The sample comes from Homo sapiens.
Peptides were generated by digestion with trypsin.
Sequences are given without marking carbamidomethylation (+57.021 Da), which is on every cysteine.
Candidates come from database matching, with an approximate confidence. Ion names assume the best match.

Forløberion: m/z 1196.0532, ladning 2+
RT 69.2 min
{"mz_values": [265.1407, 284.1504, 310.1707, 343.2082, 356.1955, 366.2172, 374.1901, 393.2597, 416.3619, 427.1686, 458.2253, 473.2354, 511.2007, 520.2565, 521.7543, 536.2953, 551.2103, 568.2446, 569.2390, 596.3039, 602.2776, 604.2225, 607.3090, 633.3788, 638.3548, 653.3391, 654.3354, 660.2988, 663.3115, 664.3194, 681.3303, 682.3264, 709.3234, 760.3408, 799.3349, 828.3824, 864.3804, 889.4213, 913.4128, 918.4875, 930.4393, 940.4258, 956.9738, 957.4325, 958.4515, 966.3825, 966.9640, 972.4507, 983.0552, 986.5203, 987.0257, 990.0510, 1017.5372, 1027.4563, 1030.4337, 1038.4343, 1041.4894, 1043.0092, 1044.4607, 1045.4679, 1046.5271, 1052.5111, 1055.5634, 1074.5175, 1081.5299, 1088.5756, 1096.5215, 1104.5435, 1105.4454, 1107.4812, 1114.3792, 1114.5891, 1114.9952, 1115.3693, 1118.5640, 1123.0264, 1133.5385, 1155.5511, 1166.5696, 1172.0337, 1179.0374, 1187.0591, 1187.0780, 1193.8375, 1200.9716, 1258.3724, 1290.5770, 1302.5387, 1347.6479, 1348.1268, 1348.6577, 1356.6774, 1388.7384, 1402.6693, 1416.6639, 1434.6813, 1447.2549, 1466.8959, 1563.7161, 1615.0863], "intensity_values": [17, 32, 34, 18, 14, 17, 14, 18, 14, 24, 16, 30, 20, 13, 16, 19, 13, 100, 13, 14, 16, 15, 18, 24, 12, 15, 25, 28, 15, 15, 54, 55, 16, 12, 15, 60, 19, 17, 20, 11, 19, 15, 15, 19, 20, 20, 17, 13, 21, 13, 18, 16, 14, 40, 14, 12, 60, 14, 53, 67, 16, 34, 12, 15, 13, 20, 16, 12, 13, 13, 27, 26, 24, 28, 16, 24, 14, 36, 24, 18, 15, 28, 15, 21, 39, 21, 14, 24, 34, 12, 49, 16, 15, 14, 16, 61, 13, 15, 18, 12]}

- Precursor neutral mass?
  2390.092 Da, the result of (m/z minus 1.00728) times 2.

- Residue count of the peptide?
  A total of 19 residues.

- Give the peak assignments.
  310.1707 → y2
473.2354 → y3
551.2103 → b4-NH3
568.2446 → b4
602.2776 → y4
663.3115 → b5-H2O
681.3303 → b5
709.3234 → y12-NH3++
760.3408 → y6
828.3824 → b6
940.4258 → b7-NH3
957.4325 → b7
1027.4563 → b8-NH3
1044.4607 → b8
1045.4679 → b8 isotope
1187.0591 → precursor-H2O++
1347.6479 → y11
1348.6577 → y11 isotope
1416.6639 → y12-H2O
1434.6813 → y12
1563.7161 → y13

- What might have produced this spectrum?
  FYQEIFESPFLTETGEYYK
Confidence in the match: near certain